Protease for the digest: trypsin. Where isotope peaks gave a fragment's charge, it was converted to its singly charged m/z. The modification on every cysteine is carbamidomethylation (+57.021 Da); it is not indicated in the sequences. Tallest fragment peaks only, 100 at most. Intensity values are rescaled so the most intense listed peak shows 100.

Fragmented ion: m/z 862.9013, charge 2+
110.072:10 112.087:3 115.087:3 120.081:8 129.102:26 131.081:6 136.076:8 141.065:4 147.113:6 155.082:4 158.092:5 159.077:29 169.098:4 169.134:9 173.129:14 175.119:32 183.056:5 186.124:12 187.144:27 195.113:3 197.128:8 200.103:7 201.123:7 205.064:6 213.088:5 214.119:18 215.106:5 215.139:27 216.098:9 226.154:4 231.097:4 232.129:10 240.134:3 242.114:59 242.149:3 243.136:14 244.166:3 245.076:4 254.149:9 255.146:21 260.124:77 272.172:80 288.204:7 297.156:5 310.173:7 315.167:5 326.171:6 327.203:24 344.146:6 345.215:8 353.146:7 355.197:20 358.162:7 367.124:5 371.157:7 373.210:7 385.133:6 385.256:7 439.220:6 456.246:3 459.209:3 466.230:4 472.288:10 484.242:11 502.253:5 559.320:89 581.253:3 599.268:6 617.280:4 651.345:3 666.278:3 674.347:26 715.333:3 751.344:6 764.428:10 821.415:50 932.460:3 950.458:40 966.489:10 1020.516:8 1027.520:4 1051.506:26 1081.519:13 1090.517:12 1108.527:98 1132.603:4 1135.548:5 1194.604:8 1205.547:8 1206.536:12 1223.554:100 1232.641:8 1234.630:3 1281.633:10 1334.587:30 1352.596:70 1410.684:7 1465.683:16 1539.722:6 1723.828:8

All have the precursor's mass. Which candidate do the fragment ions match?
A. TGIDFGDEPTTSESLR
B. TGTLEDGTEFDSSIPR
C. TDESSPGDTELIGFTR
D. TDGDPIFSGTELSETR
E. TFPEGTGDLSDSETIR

It is B, TGTLEDGTEFDSSIPR.

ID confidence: firm, 99%
Annotation: R-NH3 immonium at 112.087, F immonium at 120.081, a2 at 131.081, b2-H2O at 141.065, y1-NH3 at 158.092, b2 at 159.077, internal SI-CO at 173.129, y1 at 175.119, internal TL-CO at 187.144, internal TL-H2O at 197.128, internal SI at 201.123, internal TE-H2O at 213.088, internal TL at 215.139, internal TE at 231.097, a3 at 232.129, b3-H2O at 242.114, internal LE at 243.136, internal ED at 245.076, y2-NH3 at 255.146, b3 at 260.124, y2 at 272.172, a4 at 345.215, b4-H2O at 355.197, internal LED at 358.162, b4 at 373.210, y3 at 385.256, internal TLED at 459.209, y4 at 472.288, b5-H2O at 484.242, b5 at 502.253, y5 at 559.320, b6-H2O at 599.268, b6 at 617.280, y6 at 674.347, y7 at 821.415, y8 at 950.458, y9 at 1051.506, y10-H2O at 1090.517, y10 at 1108.527, y11-H2O at 1205.547, y11-NH3 at 1206.536, y11 at 1223.554, y12-H2O at 1334.587, y12 at 1352.596, y13 at 1465.683